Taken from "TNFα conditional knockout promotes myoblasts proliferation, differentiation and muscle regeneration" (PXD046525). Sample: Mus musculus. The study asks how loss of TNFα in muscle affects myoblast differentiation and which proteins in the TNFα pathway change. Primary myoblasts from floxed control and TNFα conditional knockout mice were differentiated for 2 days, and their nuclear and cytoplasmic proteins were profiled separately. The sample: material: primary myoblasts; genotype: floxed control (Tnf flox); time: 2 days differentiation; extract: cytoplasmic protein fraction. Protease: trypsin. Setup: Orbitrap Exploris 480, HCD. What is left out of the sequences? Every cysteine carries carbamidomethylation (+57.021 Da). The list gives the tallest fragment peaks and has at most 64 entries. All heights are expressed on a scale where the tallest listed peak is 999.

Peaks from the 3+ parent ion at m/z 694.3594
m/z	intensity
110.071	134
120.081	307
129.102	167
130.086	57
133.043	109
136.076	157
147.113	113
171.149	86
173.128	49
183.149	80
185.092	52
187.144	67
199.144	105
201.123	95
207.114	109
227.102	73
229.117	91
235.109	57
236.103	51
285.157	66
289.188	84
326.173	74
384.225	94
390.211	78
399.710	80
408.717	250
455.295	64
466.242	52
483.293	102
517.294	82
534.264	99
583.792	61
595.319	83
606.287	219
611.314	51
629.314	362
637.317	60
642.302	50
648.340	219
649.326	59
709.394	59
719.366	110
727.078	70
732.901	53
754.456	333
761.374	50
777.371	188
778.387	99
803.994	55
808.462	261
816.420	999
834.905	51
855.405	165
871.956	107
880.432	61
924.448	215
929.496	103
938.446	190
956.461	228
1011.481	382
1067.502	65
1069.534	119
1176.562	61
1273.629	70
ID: VVGQVPDLPSCLPLTDNTR 99%
Modified residues: only the fixed ones | Calculated monoisotopic mass: 2080.0623 Da | Intensity explained: 36% | Source protein: Protein unc-45 homolog B (Unc45b, Q8CGY6)
Labelled peaks:
  133.043 immonium C(cam)
  171.149 a2
  199.144 b2
  285.157 int(VGQ)
  326.173 int(PDL)
  384.225 b4
  390.211 y3
  399.710 y7-H2O++
  408.717 y7++
  455.295 a5
  483.293 b5
  606.287 y5
  637.317 y11++
  719.366 y6
  808.462 b8
  816.420 y7
  929.496 y8
  1176.562 y10
  1273.629 y11
Looks chimeric with: KEEEIPETISFEMLDAAK, charge 3, m/z 694.01; its peaks: y1 147.113, y3 289.188, b5 629.314, y6 648.340, y8 924.448, b8 956.461, y9 1011.481